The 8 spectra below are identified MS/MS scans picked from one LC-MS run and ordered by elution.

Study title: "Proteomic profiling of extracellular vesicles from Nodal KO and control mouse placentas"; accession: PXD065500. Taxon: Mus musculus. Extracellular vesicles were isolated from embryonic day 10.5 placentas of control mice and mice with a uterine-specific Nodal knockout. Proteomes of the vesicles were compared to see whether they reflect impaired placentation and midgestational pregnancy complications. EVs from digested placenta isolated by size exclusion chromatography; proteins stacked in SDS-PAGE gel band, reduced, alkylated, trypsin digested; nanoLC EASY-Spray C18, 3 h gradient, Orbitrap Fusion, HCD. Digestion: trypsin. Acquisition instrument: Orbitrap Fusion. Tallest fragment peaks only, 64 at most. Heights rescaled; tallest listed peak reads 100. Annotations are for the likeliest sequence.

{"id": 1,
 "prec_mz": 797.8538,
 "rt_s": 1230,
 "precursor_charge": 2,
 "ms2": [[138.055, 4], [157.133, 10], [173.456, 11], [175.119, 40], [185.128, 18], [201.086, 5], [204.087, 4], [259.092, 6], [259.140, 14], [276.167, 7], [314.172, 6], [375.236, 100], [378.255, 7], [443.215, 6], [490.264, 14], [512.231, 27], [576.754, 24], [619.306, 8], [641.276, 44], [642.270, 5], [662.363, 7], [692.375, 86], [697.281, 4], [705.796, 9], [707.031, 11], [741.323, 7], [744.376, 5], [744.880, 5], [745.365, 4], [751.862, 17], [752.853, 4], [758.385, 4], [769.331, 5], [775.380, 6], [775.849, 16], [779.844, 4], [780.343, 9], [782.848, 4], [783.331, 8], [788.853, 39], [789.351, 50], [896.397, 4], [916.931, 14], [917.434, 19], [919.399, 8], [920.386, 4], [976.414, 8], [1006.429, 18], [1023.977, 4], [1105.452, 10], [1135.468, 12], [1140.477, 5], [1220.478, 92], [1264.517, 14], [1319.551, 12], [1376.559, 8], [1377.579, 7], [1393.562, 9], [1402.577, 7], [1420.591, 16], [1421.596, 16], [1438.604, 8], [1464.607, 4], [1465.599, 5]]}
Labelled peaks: y(1) 175.119; y(2) 276.167; y(3) 375.236; y(4) 490.264; y(5) 619.306; y(8)(2+) 512.231; y(9)(2+) 576.754; y(10)(2+) 641.276; y(11)(2+) 705.796; b(2) 185.128; b(3) 314.172; b(4) 443.215; b(8) 976.414; b(9) 1105.452; b(10) 1220.478; b(11) 1319.551; b(12) 1420.591; y(2)-NH3 259.140; y(6)-NH3 758.385; y(7)-NH3 919.399; y(8)-NH3 1006.429; y(9)-NH3 1135.468; y(10)-NH3 1264.517; y(11)-NH3 1393.562; y(11)-NH3(2+) 697.281; y(12)-NH3 1464.607; b(12)-H2O 1402.577; a(2) 157.133; precursor-H2O(2+) 788.853; precursor-NH3(2+) 789.351; int. AE 201.086; int. EE 259.092; b(12) iso1 1421.596; y(12)-NH3 iso1 1465.599
Peptide call: LAEEESC[+58.0055]REDVTR 90%

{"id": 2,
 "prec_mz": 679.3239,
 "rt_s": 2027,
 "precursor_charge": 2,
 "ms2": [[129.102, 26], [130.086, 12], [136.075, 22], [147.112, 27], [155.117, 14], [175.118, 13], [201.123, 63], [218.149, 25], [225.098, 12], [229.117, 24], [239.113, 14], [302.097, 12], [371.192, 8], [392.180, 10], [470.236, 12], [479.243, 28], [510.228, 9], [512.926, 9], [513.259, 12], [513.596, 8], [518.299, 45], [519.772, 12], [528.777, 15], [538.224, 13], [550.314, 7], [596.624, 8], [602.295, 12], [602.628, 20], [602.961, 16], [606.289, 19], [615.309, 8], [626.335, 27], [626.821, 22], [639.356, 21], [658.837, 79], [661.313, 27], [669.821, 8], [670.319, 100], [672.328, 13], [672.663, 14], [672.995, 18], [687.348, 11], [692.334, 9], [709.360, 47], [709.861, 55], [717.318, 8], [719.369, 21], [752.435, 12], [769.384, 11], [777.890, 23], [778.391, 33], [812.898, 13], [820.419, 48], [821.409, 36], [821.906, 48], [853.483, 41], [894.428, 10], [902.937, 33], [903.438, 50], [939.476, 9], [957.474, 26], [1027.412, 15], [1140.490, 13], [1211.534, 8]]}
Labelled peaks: y(1) 147.112; y(2) 218.149; y(6) 606.289; y(7) 719.369; y(8) 820.419; y(9) 957.474; y(9)(2+) 479.243; y(10)(2+) 528.777; b(3) 302.097; b(5) 538.224; b(10) 1027.412; b(11) 1140.490; b(12) 1211.534; y(1)-H2O 129.102; y(1)-NH3 130.086; y(2)-NH3 201.123; y(9)-H2O 939.476; y(9)-H2O(2+) 470.236; y(10)-H2O(2+) 519.772; a(5) 510.228; precursor-H2O(2+) 670.319; y(8) iso1 821.409
Peptide call: EGDVHTLGC[+58.0055]GIAK 90%

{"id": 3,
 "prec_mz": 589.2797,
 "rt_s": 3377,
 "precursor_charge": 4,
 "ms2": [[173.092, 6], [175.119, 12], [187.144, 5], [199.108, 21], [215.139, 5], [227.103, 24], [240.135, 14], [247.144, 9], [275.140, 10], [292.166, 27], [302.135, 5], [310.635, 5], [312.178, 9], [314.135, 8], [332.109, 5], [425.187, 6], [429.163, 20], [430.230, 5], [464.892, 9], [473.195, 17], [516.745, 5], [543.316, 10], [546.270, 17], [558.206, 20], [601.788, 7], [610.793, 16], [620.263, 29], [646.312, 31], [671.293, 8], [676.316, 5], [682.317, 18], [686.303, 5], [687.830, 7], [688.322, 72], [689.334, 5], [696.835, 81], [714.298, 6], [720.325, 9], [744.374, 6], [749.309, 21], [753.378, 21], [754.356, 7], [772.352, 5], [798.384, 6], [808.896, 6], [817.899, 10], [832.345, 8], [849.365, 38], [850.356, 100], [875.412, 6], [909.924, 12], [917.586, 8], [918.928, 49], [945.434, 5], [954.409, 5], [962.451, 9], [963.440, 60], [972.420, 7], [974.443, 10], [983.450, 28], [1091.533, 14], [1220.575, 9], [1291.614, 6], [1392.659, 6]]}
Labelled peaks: y(1) 175.119; y(2) 312.178; y(3) 473.195; y(4) 620.263; y(4)(2+) 310.635; y(5) 749.309; y(6) 850.356; y(7) 963.440; y(8) 1091.533; y(8)(2+) 546.270; y(9) 1220.575; y(9)(2+) 610.793; y(10) 1291.614; y(10)(2+) 646.312; y(11) 1392.659; y(11)(2+) 696.835; y(11)(3+) 464.892; y(12)(2+) 753.378; y(13)(2+) 817.899; y(14)(2+) 875.412; y(15)(2+) 918.928; y(16)(2+) 983.450; y(17)(3+) 688.322; b(2) 292.166; b(6) 720.325; b(7) 849.365; b(7)(2+) 425.187; b(8) 962.451; y(9)-H2O(2+) 601.788; y(13)-H2O(2+) 808.896; y(15)-H2O(2+) 909.924; y(16)-H2O(2+) 974.443; b(2)-NH3 275.140; b(7)-NH3 832.345; b(12)-NH3(2+) 687.830; b(13)-NH3(2+) 744.374; int. TA 173.092; int. LT-CO 187.144; int. PE-CO 199.108; int. LT 215.139; int. PE 227.103; int. TAE 302.135; int. PES 314.135; int. ESD 332.109; int. PESD 429.163; int. TAEK 430.230; int. PESDE 558.206; int. PESDEL 671.293
Peptide call: YKPESDELTAEKITEFC[+58.0055]HR 90%

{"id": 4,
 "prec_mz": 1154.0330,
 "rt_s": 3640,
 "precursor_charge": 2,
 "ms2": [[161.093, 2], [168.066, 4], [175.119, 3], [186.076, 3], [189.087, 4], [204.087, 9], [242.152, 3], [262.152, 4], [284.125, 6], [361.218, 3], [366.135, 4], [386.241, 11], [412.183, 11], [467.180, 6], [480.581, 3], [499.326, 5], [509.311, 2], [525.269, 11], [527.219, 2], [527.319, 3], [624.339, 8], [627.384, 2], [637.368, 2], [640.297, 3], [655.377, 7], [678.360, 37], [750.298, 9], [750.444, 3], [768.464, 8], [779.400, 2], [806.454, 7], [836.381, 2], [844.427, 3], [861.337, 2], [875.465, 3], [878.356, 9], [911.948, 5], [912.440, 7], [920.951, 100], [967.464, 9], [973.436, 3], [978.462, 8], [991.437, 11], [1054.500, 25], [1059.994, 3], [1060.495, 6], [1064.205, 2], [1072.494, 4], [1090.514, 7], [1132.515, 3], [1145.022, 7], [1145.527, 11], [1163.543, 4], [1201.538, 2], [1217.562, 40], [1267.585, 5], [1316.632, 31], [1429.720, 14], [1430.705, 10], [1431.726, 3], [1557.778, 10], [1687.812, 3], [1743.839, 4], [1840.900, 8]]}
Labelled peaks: y(1) 175.119; y(2) 262.152; y(3) 361.218; y(6) 678.360; y(7) 806.454; y(8) 967.464; y(9) 1054.500; y(10) 1217.562; y(11) 1316.632; y(12) 1429.720; y(13) 1557.778; y(13)(2+) 779.400; y(15) 1743.839; y(16) 1840.900; y(16)(2+) 920.951; y(17)(2+) 978.462; y(18)(2+) 1059.994; b(2) 189.087; b(4) 467.180; b(7) 750.298; b(8) 878.356; b(9) 991.437; b(10) 1090.514; y(16)-H2O(2+) 911.948; y(16)-NH3(2+) 912.440; b(8)-NH3 861.337; b(9)-H2O 973.436; b(10)-H2O 1072.494; a(2) 161.093; precursor-H2O(2+) 1145.022; precursor-NH3(2+) 1145.527; int. QI 242.152; int. PGE 284.125; int. SYD 366.135; int. PGEQ 412.183; int. PGEQI 525.269; int. PGEQIV 624.339; y(18)(2+) iso1 1060.495; y(12) iso1 1430.705; y(12) iso2 1431.726
Peptide call: TSYDPGEQIVYSC[+58.0055]KPGYVSR 90%

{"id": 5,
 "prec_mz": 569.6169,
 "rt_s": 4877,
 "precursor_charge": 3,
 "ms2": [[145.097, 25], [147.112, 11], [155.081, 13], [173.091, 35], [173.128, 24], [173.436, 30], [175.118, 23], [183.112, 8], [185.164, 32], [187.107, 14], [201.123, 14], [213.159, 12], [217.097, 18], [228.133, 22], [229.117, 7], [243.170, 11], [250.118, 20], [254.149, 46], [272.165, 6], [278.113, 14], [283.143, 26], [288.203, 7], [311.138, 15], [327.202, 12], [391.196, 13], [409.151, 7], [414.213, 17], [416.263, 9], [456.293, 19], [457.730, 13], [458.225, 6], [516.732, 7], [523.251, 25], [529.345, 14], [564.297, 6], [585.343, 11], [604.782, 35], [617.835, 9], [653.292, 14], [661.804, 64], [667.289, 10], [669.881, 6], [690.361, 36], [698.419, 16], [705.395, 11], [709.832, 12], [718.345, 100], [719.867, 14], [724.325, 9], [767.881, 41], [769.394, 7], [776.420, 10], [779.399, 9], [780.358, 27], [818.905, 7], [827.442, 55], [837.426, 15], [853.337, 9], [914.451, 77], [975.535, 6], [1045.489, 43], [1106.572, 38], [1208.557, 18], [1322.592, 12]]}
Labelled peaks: y(1) 175.118; y(2) 288.203; y(3) 416.263; y(4) 529.345; y(5) 690.361; y(6)(2+) 414.213; y(7) 914.451; y(7)(2+) 457.730; y(8) 1045.489; y(8)(2+) 523.251; y(9) 1208.557; y(9)(2+) 604.782; y(10) 1322.592; y(10)(2+) 661.804; y(11)(2+) 718.345; y(12)(2+) 767.881; b(2) 173.091; y(10)-NH3(2+) 653.292; y(11)-NH3(2+) 709.832; b(2)-H2O 155.081; b(3)-H2O 254.149; a(2) 145.097; int. TV-CO 173.128; int. TV-H2O 183.112; int. VL-CO 185.164; int. TV 201.123; int. VL 213.159; int. LN 228.133; int. NY-CO 250.118; int. NY 278.113; int. VLN 327.202; int. LNY 391.196; int. NYM 409.151; y(7)(2+) iso1 458.225
Peptide call: ATVLNYMSHC[+58.0055]IQIR 90%

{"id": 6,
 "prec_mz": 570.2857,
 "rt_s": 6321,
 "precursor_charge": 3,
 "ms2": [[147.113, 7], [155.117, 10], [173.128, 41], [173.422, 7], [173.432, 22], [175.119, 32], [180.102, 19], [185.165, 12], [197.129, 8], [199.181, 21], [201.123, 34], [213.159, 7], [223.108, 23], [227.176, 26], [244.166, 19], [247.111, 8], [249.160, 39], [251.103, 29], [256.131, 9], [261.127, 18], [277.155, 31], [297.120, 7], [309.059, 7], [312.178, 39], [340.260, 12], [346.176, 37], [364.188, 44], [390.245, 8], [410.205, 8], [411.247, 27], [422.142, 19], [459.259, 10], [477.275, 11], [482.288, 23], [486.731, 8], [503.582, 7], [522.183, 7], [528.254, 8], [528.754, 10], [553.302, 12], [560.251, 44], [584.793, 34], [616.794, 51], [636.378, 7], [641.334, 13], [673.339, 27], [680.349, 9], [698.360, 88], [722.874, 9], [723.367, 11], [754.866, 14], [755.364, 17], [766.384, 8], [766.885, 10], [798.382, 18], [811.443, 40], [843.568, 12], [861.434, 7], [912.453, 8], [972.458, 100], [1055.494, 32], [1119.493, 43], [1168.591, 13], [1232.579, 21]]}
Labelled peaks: y(1) 175.119; y(2) 312.178; y(3) 411.247; y(4) 482.288; y(6) 698.360; y(7) 811.443; y(8) 972.458; y(8)(2+) 486.731; y(9) 1119.493; y(9)(2+) 560.251; y(10) 1232.579; y(10)(2+) 616.794; y(11)(2+) 673.339; y(12)(2+) 754.866; y(12)(3+) 503.582; y(13)(2+) 798.382; b(2) 201.123; b(3) 364.188; b(4) 477.275; y(6)-H2O 680.349; y(9)-CH4SO 1055.494; y(9)-CH4SO(2+) 528.254; y(10)-CH4SO 1168.591; y(10)-CH4SO(2+) 584.793; y(11)-CH4SO(2+) 641.334; y(12)-CH4SO(2+) 722.874; y(13)-CH4SO(2+) 766.384; b(3)-H2O 346.176; b(4)-H2O 459.259; a(2) 173.128; int. LL-CO 199.181; int. SY-CO 223.108; int. LL 227.176; int. YL-CO 249.160; int. SY 251.103; int. LM[+15.9949] 261.127; int. YL 277.155; int. M[+15.9949]C[+58.0055] 309.059; int. YLL 390.245; int. LM[+15.9949]C[+58.0055] 422.142; y(9)-CH4SO(2+) iso1 528.754; y(12)-CH4SO(2+) iso1 723.367; y(12)(2+) iso1 755.364; y(13)-CH4SO(2+) iso1 766.885
Peptide call: LSYLLM[+15.9949]C[+58.0055]LESAVHR 90%

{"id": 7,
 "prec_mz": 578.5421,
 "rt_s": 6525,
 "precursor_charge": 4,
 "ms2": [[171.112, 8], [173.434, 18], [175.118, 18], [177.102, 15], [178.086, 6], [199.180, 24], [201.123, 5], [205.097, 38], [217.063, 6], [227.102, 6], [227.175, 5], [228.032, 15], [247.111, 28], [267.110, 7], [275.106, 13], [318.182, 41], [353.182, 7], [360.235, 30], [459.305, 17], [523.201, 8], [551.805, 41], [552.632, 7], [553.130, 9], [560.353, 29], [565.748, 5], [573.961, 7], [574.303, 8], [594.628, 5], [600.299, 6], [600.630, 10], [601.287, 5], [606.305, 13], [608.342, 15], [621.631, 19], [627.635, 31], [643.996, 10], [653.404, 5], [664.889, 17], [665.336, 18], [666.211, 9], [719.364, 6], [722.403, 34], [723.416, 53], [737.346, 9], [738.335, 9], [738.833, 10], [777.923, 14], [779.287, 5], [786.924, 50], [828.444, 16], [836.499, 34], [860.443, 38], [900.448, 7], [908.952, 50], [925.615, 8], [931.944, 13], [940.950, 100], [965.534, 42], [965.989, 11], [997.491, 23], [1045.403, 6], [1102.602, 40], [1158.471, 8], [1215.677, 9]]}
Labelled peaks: y(1) 175.118; y(3) 360.235; y(4) 459.305; y(5) 560.353; y(6) 723.416; y(7) 836.499; y(8) 965.534; y(9) 1102.602; y(9)(2+) 551.805; y(10) 1215.677; y(10)(2+) 608.342; y(11)(2+) 664.889; y(12)(2+) 722.403; y(13)(2+) 786.924; y(14)(2+) 860.443; y(14)(3+) 573.961; y(15)(2+) 940.950; y(15)(3+) 627.635; y(16)(2+) 997.491; y(16)(3+) 665.336; b(2) 205.097; b(3) 318.182; b(12)(2+) 738.335; y(13)-H2O(2+) 777.923; y(14)-CH4SO(2+) 828.444; y(15)-CH4SO(2+) 908.952; y(15)-H2O(2+) 931.944; a(2) 177.102; int. GI 171.112; int. II-CO 199.180; int. TV 201.123; int. II 227.175; int. IC[+58.0055]-CO 247.111; int. HE 267.110; int. IC[+58.0055] 275.106; int. C[+58.0055]M[+15.9949]ED 553.130; y(14)(3+) iso1 574.303; b(12)(2+) iso1 738.833
Peptide call: FGIIC[+58.0055]M[+15.9949]EDLIHEIYTVGKR 90%

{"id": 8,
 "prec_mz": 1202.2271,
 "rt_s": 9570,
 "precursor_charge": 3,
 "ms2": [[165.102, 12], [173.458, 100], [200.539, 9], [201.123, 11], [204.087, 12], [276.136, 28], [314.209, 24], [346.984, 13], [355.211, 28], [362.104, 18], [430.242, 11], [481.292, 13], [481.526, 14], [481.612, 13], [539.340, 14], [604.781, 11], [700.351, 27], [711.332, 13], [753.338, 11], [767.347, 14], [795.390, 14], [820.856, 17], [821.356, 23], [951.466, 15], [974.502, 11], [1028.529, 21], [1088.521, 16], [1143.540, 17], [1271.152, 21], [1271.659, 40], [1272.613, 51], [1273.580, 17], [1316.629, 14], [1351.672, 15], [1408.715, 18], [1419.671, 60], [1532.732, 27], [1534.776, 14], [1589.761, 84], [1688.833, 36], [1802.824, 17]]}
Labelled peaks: y(3) 355.211; y(5) 539.340; y(6) 700.351; y(9) 1028.529; y(10) 1143.540; y(11) 1272.613; y(12) 1419.671; y(13) 1532.732; y(14) 1589.761; y(14)(2+) 795.390; y(15) 1688.833; b(2) 276.136; b(7) 767.347; b(9) 951.466; y(2)-NH3 201.123; y(17)-NH3(2+) 974.502; b(8)-NH3 821.356; int. EAC[+58.0055] 362.104
Peptide call: FQSSAVM[+15.9949]ALQEAC[+58.0055]EAYLVGLFEDTNLC[+58.0055]AIHAK 90%